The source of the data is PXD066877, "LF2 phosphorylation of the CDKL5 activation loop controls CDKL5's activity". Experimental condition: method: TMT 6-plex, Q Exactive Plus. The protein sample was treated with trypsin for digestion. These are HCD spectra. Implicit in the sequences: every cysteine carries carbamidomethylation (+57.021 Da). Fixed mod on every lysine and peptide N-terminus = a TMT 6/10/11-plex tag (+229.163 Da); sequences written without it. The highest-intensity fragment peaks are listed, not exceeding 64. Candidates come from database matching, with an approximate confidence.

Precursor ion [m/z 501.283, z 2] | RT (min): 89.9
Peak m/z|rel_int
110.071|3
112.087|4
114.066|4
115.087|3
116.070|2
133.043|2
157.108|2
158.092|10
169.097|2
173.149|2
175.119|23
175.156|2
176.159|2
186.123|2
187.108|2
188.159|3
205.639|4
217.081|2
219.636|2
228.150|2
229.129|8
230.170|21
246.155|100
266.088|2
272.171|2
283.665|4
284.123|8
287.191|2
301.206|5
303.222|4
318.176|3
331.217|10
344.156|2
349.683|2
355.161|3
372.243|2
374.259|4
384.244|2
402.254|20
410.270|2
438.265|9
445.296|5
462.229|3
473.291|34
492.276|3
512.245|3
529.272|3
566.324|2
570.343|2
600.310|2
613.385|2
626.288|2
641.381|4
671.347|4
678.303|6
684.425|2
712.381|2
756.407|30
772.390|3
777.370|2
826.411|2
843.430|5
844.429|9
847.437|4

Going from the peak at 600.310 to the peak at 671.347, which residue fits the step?
The peaks are 71.037 apart, matching alanine (A) with residue mass 71.037.

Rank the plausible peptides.
  TAAPADAR (confidence 99%)

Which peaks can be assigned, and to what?
mz,ion
112.087,immonium R-17
157.108,y1-18
158.092,y1-17
169.097,AP internal
175.119,y1
229.129,y2-17
230.170,intact tag
246.155,y2
284.123,PAD internal
303.222,a1
331.217,b1
344.156,y3-17
355.161,APAD internal
374.259,a2
384.244,b2-18
402.254,b2
445.296,a3
473.291,b3
492.276,p-18^2
512.245,y5-17
529.272,y5
570.343,b4
600.310,y6
613.385,a5
641.381,b5
671.347,y7
756.407,b6

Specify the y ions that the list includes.
y1, y2, y5, y6 and y7.

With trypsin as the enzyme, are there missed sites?
Zero missed sites.